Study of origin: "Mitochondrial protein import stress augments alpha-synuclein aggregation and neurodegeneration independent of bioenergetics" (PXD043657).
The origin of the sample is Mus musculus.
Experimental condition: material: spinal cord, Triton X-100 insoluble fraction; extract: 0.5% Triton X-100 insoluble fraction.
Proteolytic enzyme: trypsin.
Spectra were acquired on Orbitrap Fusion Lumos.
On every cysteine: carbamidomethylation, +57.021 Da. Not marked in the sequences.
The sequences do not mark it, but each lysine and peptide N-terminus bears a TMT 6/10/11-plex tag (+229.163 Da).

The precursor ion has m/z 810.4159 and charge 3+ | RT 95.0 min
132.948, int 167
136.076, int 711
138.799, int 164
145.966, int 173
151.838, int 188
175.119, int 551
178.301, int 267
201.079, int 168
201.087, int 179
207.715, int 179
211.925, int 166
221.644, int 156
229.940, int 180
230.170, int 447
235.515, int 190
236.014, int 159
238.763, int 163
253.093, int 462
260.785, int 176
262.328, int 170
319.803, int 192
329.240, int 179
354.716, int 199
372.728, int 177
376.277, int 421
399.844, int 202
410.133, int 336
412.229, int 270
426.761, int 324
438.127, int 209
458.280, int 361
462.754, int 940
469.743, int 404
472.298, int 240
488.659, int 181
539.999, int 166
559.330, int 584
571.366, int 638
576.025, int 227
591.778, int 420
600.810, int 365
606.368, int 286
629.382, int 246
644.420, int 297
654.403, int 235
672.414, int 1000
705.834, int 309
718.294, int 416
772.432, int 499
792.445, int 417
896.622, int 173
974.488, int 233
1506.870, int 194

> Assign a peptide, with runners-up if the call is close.
ELVHDDEDIDWVQTEK (near certain)

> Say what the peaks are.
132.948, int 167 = ?
136.076, int 711 = ?
138.799, int 164 = ?
145.966, int 173 = ?
151.838, int 188 = ?
175.119, int 551 = ?
178.301, int 267 = ?
201.079, int 168 = ?
201.087, int 179 = ?
207.715, int 179 = ?
211.925, int 166 = ?
221.644, int 156 = ?
229.940, int 180 = ?
230.170, int 447 = whole tag
235.515, int 190 = ?
236.014, int 159 = ?
238.763, int 163 = ?
253.093, int 462 = ?
260.785, int 176 = ?
262.328, int 170 = ?
319.803, int 192 = ?
329.240, int 179 = ?
354.716, int 199 = b4++
372.728, int 177 = ?
376.277, int 421 = y1
399.844, int 202 = ?
410.133, int 336 = ?
412.229, int 270 = b5++
426.761, int 324 = ?
438.127, int 209 = ?
458.280, int 361 = ?
462.754, int 940 = ?
469.743, int 404 = b6++
472.298, int 240 = b2
488.659, int 181 = ?
539.999, int 166 = ?
559.330, int 584 = ?
571.366, int 638 = b3
576.025, int 227 = ?
591.778, int 420 = b8++
600.810, int 365 = ?
606.368, int 286 = y3
629.382, int 246 = ?
644.420, int 297 = ?
654.403, int 235 = ?
672.414, int 1000 = ?
705.834, int 309 = b10++
718.294, int 416 = ?
772.432, int 499 = ?
792.445, int 417 = ?
896.622, int 173 = ?
974.488, int 233 = ?
1506.870, int 194 = ?
Apparently also in the isolation window: VETLHDFEAANSDELNLQR [z=3] - y1 175.119, b2 458.280, b3 559.330, b4 672.414, y6 772.432, y8 974.488